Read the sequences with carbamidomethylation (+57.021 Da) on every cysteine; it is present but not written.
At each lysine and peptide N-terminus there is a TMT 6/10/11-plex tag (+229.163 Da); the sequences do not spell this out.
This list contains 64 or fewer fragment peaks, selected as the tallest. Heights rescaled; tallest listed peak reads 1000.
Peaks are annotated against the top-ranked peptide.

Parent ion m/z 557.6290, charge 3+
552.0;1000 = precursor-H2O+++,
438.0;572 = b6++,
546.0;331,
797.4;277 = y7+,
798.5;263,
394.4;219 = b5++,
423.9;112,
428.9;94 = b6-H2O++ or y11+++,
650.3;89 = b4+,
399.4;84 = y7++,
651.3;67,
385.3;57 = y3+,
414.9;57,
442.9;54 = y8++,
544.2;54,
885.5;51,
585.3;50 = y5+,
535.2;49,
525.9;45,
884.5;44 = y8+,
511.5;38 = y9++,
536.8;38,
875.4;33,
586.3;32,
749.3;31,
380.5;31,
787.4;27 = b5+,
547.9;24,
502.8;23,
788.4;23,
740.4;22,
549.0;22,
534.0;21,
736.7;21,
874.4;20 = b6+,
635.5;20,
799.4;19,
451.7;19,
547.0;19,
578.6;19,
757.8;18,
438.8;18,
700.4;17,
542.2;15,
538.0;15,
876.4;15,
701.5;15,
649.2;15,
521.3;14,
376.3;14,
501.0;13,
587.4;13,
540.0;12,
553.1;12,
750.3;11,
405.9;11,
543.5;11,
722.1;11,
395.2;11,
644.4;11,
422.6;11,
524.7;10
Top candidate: ASFDHSPDSLPLR
Chance of being right: 99%
Calculated monoisotopic mass: 1669.8627 Da
Bonds covered: 5 of 12
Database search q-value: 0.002
From protein: Lysine-specific histone demethylase 2 (KDM1B, Q8NB78)
Protein positions: 12-24
Neutral mass: 1669.865 Da

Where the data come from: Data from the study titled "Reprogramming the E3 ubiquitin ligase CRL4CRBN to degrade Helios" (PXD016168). Sampled organism(s): Homo sapiens. Sample conditions: run type: fraction series; strain: Jurkat; material: cells; health: T-cell acute lymphoblastic leukemia cell line; time: 4 hours; tmt channels: vehicle (DMSO) x3, ALV1 1 µM, ALV2 1 µM; fraction: 4. Proteins were proteolysed with trypsin. Spectra were recorded on Orbitrap Fusion Lumos using CID fragmentation. Fragments were measured at unit resolution, so match them within 0.5 m/z.